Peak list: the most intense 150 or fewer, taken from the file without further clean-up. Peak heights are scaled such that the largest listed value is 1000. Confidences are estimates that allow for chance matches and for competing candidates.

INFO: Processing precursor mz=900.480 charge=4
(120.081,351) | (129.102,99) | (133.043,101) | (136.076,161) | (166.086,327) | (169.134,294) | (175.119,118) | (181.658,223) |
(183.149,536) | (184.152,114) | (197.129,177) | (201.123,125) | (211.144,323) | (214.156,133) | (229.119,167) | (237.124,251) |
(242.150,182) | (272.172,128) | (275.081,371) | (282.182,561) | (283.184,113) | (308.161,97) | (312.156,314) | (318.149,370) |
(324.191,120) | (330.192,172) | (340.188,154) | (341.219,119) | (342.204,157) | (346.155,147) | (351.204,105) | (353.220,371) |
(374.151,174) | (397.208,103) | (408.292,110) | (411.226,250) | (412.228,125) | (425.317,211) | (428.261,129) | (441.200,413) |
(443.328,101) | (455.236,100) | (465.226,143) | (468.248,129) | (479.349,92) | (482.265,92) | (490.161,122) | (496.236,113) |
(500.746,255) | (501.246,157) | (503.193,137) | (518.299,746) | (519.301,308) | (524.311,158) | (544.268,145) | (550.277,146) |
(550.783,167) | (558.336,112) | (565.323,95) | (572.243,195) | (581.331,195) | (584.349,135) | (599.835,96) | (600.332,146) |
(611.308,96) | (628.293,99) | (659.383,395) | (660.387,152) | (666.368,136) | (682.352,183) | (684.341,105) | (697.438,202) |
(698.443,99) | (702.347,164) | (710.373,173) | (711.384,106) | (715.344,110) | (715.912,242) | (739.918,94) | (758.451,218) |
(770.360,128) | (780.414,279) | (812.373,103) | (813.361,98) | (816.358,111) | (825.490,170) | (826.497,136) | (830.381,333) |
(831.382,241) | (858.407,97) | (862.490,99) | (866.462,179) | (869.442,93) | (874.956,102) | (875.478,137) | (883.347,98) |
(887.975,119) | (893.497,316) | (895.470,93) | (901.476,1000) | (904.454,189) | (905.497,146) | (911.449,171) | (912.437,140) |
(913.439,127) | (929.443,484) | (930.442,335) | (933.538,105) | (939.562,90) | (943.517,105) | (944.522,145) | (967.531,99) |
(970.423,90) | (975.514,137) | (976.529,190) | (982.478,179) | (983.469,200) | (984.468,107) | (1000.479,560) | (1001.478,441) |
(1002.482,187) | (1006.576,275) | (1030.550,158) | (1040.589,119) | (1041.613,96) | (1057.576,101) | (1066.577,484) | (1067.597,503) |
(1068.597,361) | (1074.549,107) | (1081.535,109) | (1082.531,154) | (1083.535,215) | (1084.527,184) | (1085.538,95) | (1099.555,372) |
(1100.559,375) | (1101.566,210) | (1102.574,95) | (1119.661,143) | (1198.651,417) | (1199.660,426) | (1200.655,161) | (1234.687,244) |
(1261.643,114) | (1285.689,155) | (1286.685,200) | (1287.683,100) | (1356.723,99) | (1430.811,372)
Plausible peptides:
* RLNSLLQGGQPVDVAEAIAYFASPASNAVTGNVIR	90%
Chemical formula: C158H256N46O50
Calculated mass: 3597.8903 Da
Matched intensity: 19%
Protein match: 3-oxoacyl-[acyl-carrier-protein] reductase [NADH] (fabG4, I6Y778)
Residues: 411-445
Observed mass: 3597.891 Da
What each peak is: 120.081 imm F | 136.076 imm Y | 175.119 y1 | 330.192 y6^2+ | 558.336 y5 | 584.349 b5 | 599.835 y12^2+ | 659.383 y6 | 660.387 y6 iso1 | 697.438 b6 | 698.443 b6 iso1 | 758.451 y7 | 825.490 b7 | 826.497 b7 iso1 | 866.462 b17-NH3^2+ | 869.442 y17^2+ | 874.956 b17^2+ | 943.517 y9 | 1030.550 y10 | 1067.597 b10 | 1068.597 b10 iso1 | 1198.651 y12 | 1199.660 y12 iso1 | 1200.655 y12 iso2 | 1285.689 y13 | 1286.685 y13 iso1 | 1287.683 y13 iso2 | 1356.723 y14

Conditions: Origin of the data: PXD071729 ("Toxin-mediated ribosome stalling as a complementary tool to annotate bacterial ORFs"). Sample from Mycobacterium tuberculosis H37Rv. Digestion was done with trypsin. MS used: Orbitrap Eclipse.